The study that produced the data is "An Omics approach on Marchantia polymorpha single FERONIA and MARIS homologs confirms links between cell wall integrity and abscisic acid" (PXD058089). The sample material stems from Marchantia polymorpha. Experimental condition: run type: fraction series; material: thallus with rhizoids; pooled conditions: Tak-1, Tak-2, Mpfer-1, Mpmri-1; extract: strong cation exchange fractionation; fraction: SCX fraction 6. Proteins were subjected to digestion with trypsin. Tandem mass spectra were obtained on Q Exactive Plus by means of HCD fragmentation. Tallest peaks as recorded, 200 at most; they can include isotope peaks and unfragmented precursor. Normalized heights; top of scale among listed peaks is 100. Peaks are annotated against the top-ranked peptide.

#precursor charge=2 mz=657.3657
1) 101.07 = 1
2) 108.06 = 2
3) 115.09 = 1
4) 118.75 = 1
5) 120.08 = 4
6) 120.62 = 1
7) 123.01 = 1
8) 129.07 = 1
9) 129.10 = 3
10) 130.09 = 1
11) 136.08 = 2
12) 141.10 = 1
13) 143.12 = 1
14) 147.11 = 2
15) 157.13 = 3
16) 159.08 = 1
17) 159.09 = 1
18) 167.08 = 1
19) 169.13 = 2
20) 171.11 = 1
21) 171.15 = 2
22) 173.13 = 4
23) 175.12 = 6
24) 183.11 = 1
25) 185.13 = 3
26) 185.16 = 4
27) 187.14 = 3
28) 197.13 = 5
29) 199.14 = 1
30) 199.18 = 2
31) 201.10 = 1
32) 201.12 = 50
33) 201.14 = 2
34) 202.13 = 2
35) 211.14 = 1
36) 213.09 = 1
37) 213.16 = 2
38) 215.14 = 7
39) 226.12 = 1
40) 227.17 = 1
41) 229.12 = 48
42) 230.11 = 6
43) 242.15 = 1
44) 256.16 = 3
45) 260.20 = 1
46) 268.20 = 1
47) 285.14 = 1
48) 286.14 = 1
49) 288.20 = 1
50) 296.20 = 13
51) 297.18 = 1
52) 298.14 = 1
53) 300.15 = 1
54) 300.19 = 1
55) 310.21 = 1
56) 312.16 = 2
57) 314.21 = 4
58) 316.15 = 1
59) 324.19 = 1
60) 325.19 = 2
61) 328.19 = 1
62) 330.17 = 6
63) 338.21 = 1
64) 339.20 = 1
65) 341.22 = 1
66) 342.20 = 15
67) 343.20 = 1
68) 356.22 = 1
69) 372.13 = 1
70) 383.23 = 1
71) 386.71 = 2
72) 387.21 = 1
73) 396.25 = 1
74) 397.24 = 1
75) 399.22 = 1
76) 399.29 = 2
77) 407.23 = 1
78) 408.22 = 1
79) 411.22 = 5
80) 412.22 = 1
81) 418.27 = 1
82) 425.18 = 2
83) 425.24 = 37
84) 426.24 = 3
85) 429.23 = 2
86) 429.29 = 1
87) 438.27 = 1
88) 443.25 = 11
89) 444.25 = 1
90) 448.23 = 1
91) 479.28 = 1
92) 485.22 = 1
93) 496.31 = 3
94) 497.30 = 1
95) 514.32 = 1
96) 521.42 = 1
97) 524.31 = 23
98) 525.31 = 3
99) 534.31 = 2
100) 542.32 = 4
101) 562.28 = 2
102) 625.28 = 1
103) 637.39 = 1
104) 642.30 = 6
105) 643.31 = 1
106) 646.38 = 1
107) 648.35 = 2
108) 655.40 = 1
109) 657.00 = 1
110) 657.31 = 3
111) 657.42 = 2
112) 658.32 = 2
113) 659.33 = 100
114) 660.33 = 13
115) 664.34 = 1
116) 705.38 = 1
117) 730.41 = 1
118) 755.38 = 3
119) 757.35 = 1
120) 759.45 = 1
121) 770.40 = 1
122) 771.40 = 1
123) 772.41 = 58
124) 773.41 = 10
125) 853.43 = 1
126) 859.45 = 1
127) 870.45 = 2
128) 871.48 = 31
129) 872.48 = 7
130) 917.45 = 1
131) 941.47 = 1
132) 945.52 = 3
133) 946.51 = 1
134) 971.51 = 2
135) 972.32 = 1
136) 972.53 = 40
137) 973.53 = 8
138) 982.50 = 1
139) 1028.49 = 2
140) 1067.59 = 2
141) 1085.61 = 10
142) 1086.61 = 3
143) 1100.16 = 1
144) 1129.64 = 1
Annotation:
175.12  y1
288.20  y2
448.23  y3
562.28  y4
659.33  y5
330.17  y5(2+)
772.41  y6
386.71  y6(2+)
871.48  y7
972.53  y8
1085.61  y9
229.12  b2
342.20  b3
443.25  b4
542.32  b5
655.40  b6
642.30  y5-NH3
755.38  y6-NH3
1067.59  y9-H2O
534.31  y9-H2O(2+)
324.19  b3-H2O
425.24  b4-H2O
524.31  b5-H2O
637.39  b6-H2O
201.12  a2
314.21  a3
514.32  a5
648.35  precursor-H2O(2+)
185.16  VI-CO internal
187.14  LT-CO internal
197.13  LT-H2O internal
199.18  IL-CO internal
211.14  IP internal
213.16  VI internal
215.14  LT internal
227.17  IL internal
310.21  VIP internal
325.19  IPN internal
372.13  PNC(cam) internal
485.22  IPNC(cam) internal
202.13  a2 13C
343.20  b3 13C
387.21  y6(2+) 13C
426.24  b4-H2O 13C
444.25  b4 13C
525.31  b5-H2O 13C
643.31  y5-NH3 13C
660.33  y5 13C
773.41  y6 13C
872.48  y7 13C
973.53  y8 13C
1086.61  y9 13C
Top candidate: DILTVIPNC(cam)LR (99%)
Modified residues: carbamidomethylation on C9
Elemental formula: C57H100N16O17S
Theoretical neutral mass: 1312.7173 Da
Mass error: -0.3 ppm
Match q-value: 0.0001
From protein: Mg-protoporphyrin IX chelatase (AXG93_698s1030, A0A176VEP4)
Position in protein: 395-405
Species: Marchantia polymorpha
Order not fixed by the main ion series: D1-I2